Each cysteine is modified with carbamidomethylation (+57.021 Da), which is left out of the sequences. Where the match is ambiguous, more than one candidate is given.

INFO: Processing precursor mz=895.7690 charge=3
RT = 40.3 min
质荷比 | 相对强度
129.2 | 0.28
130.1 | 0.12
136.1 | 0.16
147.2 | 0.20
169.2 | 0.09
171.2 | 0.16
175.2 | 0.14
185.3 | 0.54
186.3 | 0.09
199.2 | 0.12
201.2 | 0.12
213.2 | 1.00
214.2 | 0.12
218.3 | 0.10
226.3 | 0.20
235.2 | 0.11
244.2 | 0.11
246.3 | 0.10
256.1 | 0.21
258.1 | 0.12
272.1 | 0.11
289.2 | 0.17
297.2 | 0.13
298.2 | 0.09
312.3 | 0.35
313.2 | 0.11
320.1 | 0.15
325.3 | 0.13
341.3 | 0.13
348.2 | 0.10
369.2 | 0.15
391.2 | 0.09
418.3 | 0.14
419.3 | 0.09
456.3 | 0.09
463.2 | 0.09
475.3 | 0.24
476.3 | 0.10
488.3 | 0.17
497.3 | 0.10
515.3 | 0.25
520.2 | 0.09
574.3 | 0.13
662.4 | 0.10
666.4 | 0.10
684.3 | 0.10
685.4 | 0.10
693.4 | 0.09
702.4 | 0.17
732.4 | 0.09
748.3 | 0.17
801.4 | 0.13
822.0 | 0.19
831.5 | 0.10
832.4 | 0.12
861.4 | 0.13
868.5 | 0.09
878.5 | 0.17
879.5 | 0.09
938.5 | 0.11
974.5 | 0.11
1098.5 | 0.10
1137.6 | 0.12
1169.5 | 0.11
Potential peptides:
1. VLVVGDM(ox)AELGAESEACHVQVGEAAK (confidence 99%)
Elemental formula: C112H185N31O41S2
Calculated mass: 2684.2786 Da
Precursor mass error: +2.5 ppm
Share of listed intensity explained: 48%
Bond coverage: 15 of 25
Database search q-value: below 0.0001
Taxon: Escherichia coli
Precursor neutral mass: 2684.285 Da
Order taken from the database: V1-L2, V4-E9, G11-E13, S14-E15, H18-V19
Marked peaks:
y1 +K	147.2
y2 +A	218.3
y3 +A	289.2
y4 +E	418.3
y5 +G	475.3
y6 +V	574.3
y7 +Q	702.4
y9 +HV	938.5
y10 +C	1098.5
y11 +A	1169.5
y13(2+) +SE	693.4
y16(2+) +GAE	822.0
y17(2+) +L	878.5
b2 +VL	213.2
b3 +V	312.3
y1-18	129.2
y2-17	201.2
y3-17	272.1
a2	185.3
y7-17 or b14-18(2+)	685.4
b8 or y8	801.4
y5 isotope	476.3

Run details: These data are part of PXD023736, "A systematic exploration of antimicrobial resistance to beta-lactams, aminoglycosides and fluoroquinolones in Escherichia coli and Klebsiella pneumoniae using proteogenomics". Source organism: Escherichia coli. Sample details: material: cell pellet; medium: Mueller-Hinton II broth; time: overnight culture. Digestion of the proteins employed trypsin. Recorded with HCD fragmentation (instrument: Orbitrap Fusion Lumos). Fragments were measured at unit resolution, so match them within 0.5 m/z.